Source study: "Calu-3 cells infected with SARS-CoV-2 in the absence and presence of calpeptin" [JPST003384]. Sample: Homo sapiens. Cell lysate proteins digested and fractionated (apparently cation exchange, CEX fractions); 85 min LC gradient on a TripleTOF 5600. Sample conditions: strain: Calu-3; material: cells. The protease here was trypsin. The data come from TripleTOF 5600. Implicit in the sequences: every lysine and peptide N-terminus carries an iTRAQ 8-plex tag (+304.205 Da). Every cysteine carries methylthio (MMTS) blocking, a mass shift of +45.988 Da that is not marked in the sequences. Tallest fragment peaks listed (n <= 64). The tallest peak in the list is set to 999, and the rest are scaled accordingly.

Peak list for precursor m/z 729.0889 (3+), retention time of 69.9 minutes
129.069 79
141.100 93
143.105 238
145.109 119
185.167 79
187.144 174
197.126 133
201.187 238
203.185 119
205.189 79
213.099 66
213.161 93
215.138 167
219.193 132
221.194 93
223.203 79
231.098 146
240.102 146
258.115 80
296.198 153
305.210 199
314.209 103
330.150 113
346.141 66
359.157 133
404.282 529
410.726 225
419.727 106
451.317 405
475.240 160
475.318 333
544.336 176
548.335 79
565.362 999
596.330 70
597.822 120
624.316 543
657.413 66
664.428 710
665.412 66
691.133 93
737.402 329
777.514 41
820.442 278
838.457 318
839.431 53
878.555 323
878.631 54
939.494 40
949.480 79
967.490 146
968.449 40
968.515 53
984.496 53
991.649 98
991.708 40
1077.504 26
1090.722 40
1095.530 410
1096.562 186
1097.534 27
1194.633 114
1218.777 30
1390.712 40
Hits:
* VACITEQVLTLVNK (99%)
Mass error: -1.0 ppm; Matched intensity: 64%; Cleavages seen: 13 of 13; From protein: Dolichyl-diphosphooligosaccharide--protein glycosyltransferase subunit 1 (RPN1, P04843); Protein positions: 475-488; Precursor neutral mass: 2184.245 Da; Order not fixed by the main ion series: none
Annotated peaks: 185.167 = VL-CO internal; 187.144 = IT-CO internal; 213.161 = VL internal; 215.138 = IT internal; 231.098 = TE internal; 296.198 = VLT-H2O internal; 305.210 = whole tag; 314.209 = VLT internal; 359.157 = TEQ internal; 404.282 = b1; 451.317 = y1; 475.318 = b2; 548.335 = y2-NH3; 565.362 = y2; 596.330 = a3; 624.316 = b3; 664.428 = y3; 665.412 = y9-H2O^2; 737.402 = b4; 777.514 = y4; 820.442 = b5-H2O; 838.457 = b5; 878.555 = y5; 939.494 = a6; 949.480 = b6-H2O; 967.490 = b6; 991.649 = y6; 1090.722 = y7; 1194.633 = b8; 1218.777 = y8